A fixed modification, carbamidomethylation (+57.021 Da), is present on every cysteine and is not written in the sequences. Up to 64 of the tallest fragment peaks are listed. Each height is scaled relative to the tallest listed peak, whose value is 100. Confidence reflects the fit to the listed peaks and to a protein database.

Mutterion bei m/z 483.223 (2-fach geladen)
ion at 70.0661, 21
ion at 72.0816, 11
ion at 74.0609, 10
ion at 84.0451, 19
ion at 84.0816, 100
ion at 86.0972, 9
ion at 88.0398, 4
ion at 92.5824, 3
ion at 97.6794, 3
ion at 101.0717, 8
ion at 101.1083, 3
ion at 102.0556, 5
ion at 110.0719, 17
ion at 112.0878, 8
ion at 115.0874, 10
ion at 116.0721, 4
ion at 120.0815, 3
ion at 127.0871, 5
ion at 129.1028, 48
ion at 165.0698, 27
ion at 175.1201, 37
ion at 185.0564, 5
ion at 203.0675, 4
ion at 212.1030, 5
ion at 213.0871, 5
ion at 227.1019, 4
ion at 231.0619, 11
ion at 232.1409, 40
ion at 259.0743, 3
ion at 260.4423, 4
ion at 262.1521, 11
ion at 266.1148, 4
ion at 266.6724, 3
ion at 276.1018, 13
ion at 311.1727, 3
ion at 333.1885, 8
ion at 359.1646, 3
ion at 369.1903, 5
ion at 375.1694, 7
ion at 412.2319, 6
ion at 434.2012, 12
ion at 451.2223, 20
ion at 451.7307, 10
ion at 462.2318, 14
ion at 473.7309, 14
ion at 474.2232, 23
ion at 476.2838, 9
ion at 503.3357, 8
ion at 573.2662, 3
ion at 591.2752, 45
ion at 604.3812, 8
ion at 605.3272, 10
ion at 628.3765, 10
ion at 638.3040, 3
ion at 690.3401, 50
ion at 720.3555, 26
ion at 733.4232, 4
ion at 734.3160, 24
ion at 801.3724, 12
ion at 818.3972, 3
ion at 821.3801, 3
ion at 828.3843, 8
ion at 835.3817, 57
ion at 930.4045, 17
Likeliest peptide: M(ox)QVEEASR - 0.99
Modified residues: oxidation on M1; Theoretical neutral mass: 964.4284 Da; Explained intensity: 34%; Bonds covered: 7 of 7; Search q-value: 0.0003; Order not shown by the fragments: none
Peak labels: [(175.1201, "y1"), (262.1521, "y2"), (333.1885, "y3"), (462.2318, "y4"), (591.2752, "y5"), (690.3401, "y6"), (818.3972, "y7"), (276.1018, "b2"), (375.1694, "b3"), (573.2662, "y5-H2O"), (801.3724, "y7-NH3"), (212.1030, "b2-CH4SO"), (259.0743, "b2-NH3"), (311.1727, "b3-CH4SO"), (451.2223, "parent-CH4SO^2"), (474.2232, "parent-H2O^2"), (72.0816, "immonium V"), (84.0451, "immonium E-H2O"), (101.0717, "immonium Q"), (102.0556, "immonium E"), (112.0878, "immonium R-NH3")]

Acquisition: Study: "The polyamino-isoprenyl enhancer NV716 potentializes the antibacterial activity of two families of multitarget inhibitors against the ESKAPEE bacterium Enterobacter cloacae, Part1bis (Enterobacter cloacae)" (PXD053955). The sample was prepared from Enterobacter cloacae. Cells treated overnight with probe plus NV716 were bead-lysed, clicked to desthiobiotin-PEG3-azide and enriched on streptavidin. Proteins ran briefly into a NuPAGE gel and were trypsin digested. LC-MS/MS ran on a Q Exactive Plus with HCD, label-free quantification. Experimental condition: strain: ATCC 23355; material: cell lysate; extract: streptavidin enrichment of click-labelled proteins. The protease used was trypsin. These spectra were measured on Q Exactive Plus. Charge deconvolution was applied to those fragments whose charge was readable.